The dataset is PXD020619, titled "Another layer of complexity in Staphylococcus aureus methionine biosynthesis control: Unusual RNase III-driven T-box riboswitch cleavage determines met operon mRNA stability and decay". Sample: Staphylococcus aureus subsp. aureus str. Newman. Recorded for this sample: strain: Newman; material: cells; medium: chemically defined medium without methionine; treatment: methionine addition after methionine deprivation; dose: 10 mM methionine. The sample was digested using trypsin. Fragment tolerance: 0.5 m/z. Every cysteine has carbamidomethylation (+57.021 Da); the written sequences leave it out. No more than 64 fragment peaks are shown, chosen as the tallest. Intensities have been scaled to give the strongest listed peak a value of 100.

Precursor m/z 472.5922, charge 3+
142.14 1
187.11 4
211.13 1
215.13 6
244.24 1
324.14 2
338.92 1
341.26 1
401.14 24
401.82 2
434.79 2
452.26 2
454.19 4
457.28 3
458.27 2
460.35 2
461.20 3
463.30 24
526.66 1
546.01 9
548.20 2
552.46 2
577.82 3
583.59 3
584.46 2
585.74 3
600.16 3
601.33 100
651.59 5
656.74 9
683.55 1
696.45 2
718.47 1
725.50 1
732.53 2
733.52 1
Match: ITPDALESHISPK(+8.01) (prob. 75%); else none of these (prob. 25%)
Precursor neutral mass: 1414.755 Da
Peak identities: y4 at 452.26 | y11 2+ at 601.33 | y11 3+ at 401.14 | b2 at 215.13 | a2 at 187.11